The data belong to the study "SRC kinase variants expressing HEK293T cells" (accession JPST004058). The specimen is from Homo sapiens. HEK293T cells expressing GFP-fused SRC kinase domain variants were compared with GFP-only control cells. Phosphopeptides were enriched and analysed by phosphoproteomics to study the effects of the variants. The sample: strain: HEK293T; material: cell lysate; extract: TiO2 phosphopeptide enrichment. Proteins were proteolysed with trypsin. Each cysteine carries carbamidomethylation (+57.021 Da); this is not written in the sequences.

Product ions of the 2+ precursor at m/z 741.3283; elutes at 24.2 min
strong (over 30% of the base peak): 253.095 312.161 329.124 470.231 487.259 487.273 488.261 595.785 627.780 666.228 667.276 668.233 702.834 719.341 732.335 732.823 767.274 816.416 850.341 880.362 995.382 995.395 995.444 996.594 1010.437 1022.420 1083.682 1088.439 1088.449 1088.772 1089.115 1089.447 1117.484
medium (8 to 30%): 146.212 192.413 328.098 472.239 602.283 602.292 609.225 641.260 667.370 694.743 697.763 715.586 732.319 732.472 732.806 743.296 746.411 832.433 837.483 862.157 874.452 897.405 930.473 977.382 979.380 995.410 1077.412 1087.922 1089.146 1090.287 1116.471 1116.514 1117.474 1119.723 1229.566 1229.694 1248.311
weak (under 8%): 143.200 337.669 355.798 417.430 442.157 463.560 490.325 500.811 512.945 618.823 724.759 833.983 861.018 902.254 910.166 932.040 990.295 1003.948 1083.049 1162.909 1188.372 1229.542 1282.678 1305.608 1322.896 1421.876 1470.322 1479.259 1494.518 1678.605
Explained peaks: 487.26 = y4; 602.29 = y5; 816.42 = y7; 1116.47 = y9; 1229.57 = y10; 253.10 = b2; 666.23 = b5; 767.27 = b6; 880.36 = b7; 995.38 = b8; 470.23 = y4-NH3; 977.38 = b8-H2O; 732.32 = parent-H2O^2; 732.81 = parent-NH3^2
Peptide: DHLY(+79.97)GTLDPNTR
Probability: 0.98
Chemical formula: C60H93N18O24P; Monoisotopic mass: 1480.6348 Da; Precursor error: +4.9 ppm; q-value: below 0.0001; From protein: Cytoplasmic dynein 1 heavy chain 1 (DYNC1H1, Q14204); Residues: 2262-2273; Species: Homo sapiens